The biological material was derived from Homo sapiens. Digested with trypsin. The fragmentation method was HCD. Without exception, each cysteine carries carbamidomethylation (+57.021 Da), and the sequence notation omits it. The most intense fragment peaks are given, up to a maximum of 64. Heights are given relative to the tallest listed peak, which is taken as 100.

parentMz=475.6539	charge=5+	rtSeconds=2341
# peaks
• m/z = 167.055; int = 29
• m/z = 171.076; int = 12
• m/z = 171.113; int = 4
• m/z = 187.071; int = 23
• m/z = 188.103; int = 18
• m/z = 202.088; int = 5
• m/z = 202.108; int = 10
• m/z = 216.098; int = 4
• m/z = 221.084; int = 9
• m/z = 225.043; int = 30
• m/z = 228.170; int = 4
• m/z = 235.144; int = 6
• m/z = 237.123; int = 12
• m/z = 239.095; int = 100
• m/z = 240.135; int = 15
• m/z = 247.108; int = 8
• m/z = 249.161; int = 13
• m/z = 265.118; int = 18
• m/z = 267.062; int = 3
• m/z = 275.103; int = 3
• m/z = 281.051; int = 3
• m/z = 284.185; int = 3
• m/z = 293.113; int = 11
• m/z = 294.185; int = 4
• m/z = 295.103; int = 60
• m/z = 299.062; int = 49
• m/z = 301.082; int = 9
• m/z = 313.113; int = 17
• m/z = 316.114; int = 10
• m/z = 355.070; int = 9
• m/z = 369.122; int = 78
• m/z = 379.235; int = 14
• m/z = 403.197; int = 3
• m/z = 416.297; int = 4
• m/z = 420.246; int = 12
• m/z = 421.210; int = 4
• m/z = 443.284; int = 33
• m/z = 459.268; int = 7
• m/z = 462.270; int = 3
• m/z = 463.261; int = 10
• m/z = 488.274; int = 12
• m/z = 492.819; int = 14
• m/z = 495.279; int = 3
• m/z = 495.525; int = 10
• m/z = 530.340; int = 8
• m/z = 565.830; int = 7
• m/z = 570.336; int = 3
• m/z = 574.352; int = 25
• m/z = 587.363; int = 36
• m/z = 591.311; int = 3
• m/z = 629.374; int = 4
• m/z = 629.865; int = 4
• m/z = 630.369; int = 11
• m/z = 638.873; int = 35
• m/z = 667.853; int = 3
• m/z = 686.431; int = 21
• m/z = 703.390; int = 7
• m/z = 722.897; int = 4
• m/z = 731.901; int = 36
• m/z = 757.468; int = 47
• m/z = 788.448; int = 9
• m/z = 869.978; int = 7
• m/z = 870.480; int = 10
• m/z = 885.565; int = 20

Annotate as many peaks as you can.
- a2, 188.103
- b2, 216.098
- y5^2+, 294.185
- GEE internal, 316.114
- y7^2+, 379.235
- YEK-H2O internal, 403.197
- y3, 416.297
- YEK internal, 421.210
- y8^2+, 443.284
- KYLG internal, 462.270
- y13^3+, 488.274
- y9^2+, 492.819
- y4, 530.340
- y5-NH3, 570.336
- y10^2+, 574.352
- y5, 587.363
- y11-H2O^2+, 629.865
- y11^2+, 638.873
- y6, 686.431
- y12^2+, 703.390
- y13-H2O^2+, 722.897
- y13^2+, 731.901
- y7, 757.468
- y14^2+, 788.448
- y15^2+, 869.978
- y15^2+ M+1, 870.480
- y8, 885.565

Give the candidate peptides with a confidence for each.
NTYEKYLGEEYVKAVGNLRK
Match confidence: 99%
Also possible: none close